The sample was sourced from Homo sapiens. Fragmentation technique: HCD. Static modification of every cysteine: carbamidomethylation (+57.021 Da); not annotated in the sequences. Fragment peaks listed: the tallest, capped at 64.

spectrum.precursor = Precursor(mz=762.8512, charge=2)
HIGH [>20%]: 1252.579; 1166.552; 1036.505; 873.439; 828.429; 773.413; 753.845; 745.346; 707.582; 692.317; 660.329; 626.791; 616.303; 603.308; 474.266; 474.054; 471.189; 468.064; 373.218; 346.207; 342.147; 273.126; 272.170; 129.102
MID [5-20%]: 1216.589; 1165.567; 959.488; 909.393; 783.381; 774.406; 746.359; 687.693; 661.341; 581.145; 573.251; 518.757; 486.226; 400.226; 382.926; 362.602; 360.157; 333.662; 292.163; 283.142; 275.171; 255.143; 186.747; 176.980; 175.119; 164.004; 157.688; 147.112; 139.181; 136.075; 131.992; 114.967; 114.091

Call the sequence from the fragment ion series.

At charge 2+, a precursor m/z of 762.8512 gives a neutral mass of 1523.688 Da.

y series, reading in from the C-terminus, initial value water plus a proton (19.018):
y1 175.119: +156.101 = R
y2 272.170: +97.051 = P
y3 373.218: +101.048 = T
y5 616.303: +243.085 = possibly D + Q, or E + N, or G + W
y6 745.346: +129.043 = E
y7 873.439: +128.093 = K
y8 1036.505: +163.066 = Y
y10 1252.579: +216.074 = possibly D + T, or E + S
MH+ exceeds the last y ion by 272.12, corresponding to residues not identified by this step

b series from the N-terminal end, starting value H+ (1.007):
b? 273.126: +272.119 = residues not identified by this step
b? 360.157: +87.031 = S
b? 909.393: +549.236 = residues not identified by this step

Joining the ladders at b 360.157 and y 1036.505: 129.04 = E

Sequence with mass gaps: {272.119}SEYKE{243.085}TPR.

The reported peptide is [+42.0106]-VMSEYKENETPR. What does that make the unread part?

The gap of 272.119 is [+42.0106]-VM, calculated 272.119.
The gap of 243.085 is NE, calculated 243.086.
The peptide's calculated mass is 1523.693 Da.

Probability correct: 0.99
Fragment assignments:
114.091: a1
136.075: Y immonium
175.119: y1
255.143: y2-NH3
272.170: y2
273.126: b2
292.163: internal YK
342.147: b3-H2O
360.157: b3
373.218: y3
471.189: b4-H2O
518.757: y8 2+
616.303: y5
626.791: y10 2+
692.317: y11 2+
745.346: y6
753.845: p-H2O 2+
873.439: y7
909.393: b7
1036.505: y8
1252.579: y10